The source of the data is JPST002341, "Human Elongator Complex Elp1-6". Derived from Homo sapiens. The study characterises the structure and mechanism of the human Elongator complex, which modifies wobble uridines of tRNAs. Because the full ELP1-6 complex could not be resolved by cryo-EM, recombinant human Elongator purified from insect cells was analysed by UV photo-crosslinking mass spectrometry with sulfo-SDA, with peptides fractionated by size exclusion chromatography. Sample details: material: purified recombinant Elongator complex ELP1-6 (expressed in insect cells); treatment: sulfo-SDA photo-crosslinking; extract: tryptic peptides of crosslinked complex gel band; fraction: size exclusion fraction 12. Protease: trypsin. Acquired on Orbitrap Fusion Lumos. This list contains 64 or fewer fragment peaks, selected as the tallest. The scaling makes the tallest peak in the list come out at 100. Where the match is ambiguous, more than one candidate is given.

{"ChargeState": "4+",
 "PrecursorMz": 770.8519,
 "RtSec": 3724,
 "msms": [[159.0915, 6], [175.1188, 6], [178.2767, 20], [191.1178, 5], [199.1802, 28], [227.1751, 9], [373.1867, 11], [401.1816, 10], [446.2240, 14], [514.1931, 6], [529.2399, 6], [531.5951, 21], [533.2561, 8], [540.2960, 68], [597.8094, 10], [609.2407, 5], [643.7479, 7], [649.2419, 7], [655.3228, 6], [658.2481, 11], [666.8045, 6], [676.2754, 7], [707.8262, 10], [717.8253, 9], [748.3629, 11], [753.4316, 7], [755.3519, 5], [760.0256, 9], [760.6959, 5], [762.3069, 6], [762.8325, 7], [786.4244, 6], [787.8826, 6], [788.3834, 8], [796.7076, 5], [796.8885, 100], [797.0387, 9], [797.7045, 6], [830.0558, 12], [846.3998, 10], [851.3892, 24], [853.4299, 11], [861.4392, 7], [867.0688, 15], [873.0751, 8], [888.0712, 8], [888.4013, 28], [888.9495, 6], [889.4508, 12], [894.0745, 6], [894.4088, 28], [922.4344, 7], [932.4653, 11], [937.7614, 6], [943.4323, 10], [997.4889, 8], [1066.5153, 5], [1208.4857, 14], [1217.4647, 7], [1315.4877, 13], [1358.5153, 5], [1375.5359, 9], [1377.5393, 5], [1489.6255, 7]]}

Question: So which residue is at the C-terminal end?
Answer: R, arginine.

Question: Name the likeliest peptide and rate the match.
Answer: [Gln->pyro-Glu]-QAAFQM[Oxidation]QM[Oxidation]HESALPWDDHRPQVTWR (confidence 0.95)

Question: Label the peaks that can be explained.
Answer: imm. W (159.0915) | y(1) (175.1188) | a(4) (373.1867) | b(4) (401.1816) | internal PWDD (514.1931) | b(5) (529.2399) | y(12) 3+ (531.5951) | y(8) 2+ (540.2960) | y(9) 2+ (597.8094) | b(10) 2+ (609.2407) | b(11)-H2O 2+ (643.7479) | y(10) 2+ (655.3228) | b(6) (676.2754) | y(11) 2+ (748.3629) | y(6) (786.4244) | y(12)-H2O 2+ (787.8826) | y(12)-H2O 2+ isotope (788.3834) | y(12) 2+ (796.8885) | y(20) 3+ (851.3892) | y(13) 2+ (853.4299) | y(14) 2+ (888.9495) | y(14) 2+ isotope (889.4508) | y(21) 3+ (894.0745) | y(15) 2+ (932.4653) | b(10) (1217.4647) | b(12)-NH3 (1358.5153) | b(12) (1375.5359)

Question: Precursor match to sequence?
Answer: The m/z calculates to 770.8527, so the error is -1.1 ppm.

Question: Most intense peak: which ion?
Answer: m/z 796.8885 represents y(12) 2+, namely the last 12 residues (PWDDHRPQVTWR), charge 2+.

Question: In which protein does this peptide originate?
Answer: Elongator complex protein 1 (ELP1, O95163), residues 177 to 201.

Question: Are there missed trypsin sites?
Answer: No, none.